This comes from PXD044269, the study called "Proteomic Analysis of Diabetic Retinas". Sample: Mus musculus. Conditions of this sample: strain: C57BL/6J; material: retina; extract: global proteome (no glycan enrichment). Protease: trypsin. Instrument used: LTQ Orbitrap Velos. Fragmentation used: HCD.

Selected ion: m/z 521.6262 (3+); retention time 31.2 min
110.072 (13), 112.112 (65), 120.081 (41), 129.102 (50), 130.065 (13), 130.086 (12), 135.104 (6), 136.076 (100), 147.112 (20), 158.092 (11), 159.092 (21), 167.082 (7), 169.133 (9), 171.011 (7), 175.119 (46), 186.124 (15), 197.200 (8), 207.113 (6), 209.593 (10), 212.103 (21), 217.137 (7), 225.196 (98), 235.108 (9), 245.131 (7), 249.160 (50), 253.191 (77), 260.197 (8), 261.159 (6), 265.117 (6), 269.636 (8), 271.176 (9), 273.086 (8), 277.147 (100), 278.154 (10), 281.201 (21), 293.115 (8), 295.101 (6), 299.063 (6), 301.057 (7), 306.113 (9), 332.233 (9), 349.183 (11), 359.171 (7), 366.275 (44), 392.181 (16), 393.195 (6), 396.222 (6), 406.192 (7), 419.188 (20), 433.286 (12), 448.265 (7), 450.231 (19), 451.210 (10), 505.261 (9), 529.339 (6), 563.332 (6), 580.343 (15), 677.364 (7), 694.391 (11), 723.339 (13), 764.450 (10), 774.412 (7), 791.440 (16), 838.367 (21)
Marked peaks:
147.112 → y_1 +K
332.233 → y_3 +GK
580.343 → y_5 +FT
694.391 → y_6 +N
791.440 → y_7 +P
396.222 → y_7^2
253.191 → b_2 +(+26)-II
366.275 → b_3 +L
529.339 → b_4 +Y
129.102 → y_1-18
130.086 → y_1-17
677.364 → y_6-17
774.412 → y_7-17
112.112 → a_1
225.196 → a_2
186.124 → internal-GK
212.103 → internal-NP
265.117 → internal-YE-28
293.115 → internal-YE
359.171 → internal-PNF
120.081 → immonium F
136.076 → immonium Y
Putative peptide: (+26)-IILYENPNFTGKK
Posterior probability: 0.90
Runners-up: none close
Mods: an acetaldehyde adduct on the N-terminus; Monoisotopic mass: 1561.8504 Da; Precursor mass error: +4.1 ppm; Explained intensity: 52%; Backbone bonds with an ion: 8 of 12; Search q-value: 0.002; Source protein: Beta-crystallin B2 (Crybb2, P62696); Position in protein: 109-121; Protein's organism: Mus musculus; Observed mass: 1561.857 Da; Order not fixed by the main ion series: I1-I2, E5-N6, F9-T10, G11-K12